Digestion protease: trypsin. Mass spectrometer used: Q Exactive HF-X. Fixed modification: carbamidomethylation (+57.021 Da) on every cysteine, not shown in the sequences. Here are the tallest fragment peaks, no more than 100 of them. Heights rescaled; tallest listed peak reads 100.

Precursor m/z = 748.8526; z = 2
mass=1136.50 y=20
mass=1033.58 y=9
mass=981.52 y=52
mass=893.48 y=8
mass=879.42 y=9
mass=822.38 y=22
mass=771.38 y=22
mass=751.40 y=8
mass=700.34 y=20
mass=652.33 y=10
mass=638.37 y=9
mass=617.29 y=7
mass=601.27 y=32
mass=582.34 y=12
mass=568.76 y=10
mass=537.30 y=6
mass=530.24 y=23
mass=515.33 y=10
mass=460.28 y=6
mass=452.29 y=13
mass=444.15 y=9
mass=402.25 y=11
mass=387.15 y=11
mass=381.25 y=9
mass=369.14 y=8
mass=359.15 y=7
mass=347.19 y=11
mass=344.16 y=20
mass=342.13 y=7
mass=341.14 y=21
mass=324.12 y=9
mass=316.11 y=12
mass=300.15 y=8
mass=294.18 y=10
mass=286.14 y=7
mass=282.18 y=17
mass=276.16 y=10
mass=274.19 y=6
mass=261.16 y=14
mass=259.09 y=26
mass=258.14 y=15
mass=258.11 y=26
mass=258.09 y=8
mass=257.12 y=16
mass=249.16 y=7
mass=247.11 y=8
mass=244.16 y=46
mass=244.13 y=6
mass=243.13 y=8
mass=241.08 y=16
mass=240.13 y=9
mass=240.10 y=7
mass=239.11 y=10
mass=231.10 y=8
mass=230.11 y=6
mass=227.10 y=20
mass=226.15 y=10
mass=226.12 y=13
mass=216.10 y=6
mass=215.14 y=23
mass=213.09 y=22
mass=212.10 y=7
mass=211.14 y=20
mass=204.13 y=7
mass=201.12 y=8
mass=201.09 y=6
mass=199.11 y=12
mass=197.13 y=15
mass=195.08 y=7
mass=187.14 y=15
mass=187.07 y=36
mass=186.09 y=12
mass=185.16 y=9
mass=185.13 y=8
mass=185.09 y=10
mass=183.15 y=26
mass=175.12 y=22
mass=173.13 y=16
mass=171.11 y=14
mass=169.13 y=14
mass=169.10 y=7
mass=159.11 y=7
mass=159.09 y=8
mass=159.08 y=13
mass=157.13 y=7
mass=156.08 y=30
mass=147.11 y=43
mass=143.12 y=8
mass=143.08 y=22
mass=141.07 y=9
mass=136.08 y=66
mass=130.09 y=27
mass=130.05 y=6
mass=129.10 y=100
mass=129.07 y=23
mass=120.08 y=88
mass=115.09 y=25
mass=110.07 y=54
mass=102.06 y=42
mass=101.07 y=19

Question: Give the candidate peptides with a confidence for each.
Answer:
#1 AGEEEPLAVAWSTH: almost certain, 99%

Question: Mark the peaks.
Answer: 101.07 (a2); 102.06 (E immonium); 110.07 (H immonium); 129.07 (b2); 156.08 (y1); 159.09 (W immonium); 230.11 (a3); 239.11 (y2-18); 240.10 (b3-18); 257.12 (y2); 258.11 (b3); 282.18 (int(PLA)); 316.11 (int(GEE)); 344.16 (y3); 359.15 (a4); 369.14 (b4-18); 381.25 (int(PLAV)); 387.15 (b4); 452.29 (int(PLAVA)); 530.24 (y4); 601.27 (y5); 638.37 (int(PLAVAW)); 700.34 (y6); 771.38 (y7); 981.52 (y9)